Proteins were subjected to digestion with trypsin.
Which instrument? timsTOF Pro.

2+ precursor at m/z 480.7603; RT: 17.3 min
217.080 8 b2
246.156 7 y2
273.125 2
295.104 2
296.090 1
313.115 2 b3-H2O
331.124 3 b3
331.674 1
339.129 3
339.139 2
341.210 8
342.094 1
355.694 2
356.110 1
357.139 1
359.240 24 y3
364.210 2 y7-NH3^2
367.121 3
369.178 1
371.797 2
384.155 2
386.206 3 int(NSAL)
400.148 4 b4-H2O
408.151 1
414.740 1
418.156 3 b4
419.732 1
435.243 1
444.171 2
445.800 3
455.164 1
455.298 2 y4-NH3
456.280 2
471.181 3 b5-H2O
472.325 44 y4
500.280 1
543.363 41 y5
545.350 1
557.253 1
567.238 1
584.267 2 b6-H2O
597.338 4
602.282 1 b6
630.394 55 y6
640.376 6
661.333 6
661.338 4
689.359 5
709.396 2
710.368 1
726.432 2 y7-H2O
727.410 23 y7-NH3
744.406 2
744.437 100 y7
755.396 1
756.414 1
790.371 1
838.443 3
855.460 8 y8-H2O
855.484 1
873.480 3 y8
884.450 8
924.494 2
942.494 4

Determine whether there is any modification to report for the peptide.
No, none.

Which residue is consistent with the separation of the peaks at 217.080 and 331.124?
Difference 114.044, in line with asparagine (N) (residue mass 114.043).

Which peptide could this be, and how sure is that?
SENSALLAR
Estimated confidence: 0.99
Other possibilities: -